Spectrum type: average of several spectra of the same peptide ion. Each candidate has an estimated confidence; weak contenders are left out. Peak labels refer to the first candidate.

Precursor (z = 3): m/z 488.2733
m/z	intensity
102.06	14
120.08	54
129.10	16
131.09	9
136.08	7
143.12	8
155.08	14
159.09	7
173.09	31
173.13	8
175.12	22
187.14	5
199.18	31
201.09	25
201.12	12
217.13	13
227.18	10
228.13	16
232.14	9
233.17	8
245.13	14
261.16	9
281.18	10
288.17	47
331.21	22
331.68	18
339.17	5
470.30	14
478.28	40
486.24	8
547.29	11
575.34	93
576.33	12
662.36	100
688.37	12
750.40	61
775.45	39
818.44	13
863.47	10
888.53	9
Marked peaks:
175.12	y1
232.14	y2
331.21	y3
478.28	y4
575.34	y5
288.17	y5^2
662.36	y6
331.68	y6^2
775.45	y7
888.53	y8
201.09	b2
688.37	b7
173.09	a2
173.13	internal IS-28
199.18	internal LI-28
201.12	internal IS
217.13	internal PF-28
227.18	internal LI
228.13	internal AGV
233.17	internal FL-28
245.13	internal PF
261.16	internal FL
102.06	immonium E
120.08	immonium F
576.33	y5 13C
Proposed peptides:
1. AEAGVFLISPFVGR	near certain
Elemental formula: C69H107N17O18
Bond coverage: 9 of 13
Residues whose order the peaks leave open: A1-E2, A3-F6

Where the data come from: Sample source (organism): Escherichia coli. Fragmented using HCD.